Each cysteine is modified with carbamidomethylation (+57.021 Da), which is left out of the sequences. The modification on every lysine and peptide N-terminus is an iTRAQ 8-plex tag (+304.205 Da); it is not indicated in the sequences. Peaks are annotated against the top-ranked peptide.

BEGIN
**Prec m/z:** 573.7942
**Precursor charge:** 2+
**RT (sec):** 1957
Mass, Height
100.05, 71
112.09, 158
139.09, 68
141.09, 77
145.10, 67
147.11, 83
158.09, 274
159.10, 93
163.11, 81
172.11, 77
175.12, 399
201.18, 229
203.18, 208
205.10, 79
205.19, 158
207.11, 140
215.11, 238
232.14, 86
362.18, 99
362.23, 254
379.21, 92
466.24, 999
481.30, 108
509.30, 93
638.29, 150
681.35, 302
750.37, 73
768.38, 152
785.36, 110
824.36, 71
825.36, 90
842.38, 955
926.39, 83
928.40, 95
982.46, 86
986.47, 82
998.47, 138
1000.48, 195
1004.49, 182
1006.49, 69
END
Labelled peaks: y1 = 175.12 | y2 = 232.14 | y3 = 379.21 | y4 = 466.24 | y6 = 638.29 | y7 = 785.36 | b1 = 362.23 | b2 = 509.30 | b4 = 681.35 | b5 = 768.38 | y1-NH3 = 158.09 | y2-NH3 = 215.11 | y3-NH3 = 362.18 | b5-H2O = 750.37 | a2 = 481.30 | int. FG = 205.10 | imm. R-NH3 = 112.09
Best match: GFGDSFGR (confidence 99%)
Mods: only the fixed ones | Monoisotopic mass: 1145.5772 Da | Error: -2.9 ppm | Backbone bonds with an ion: 6 of 7 | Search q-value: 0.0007 | Observed mass: 1145.574 Da

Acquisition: Sample organism: Capra hircus. Cleavage enzyme: trypsin. Acquired on Q Exactive HF.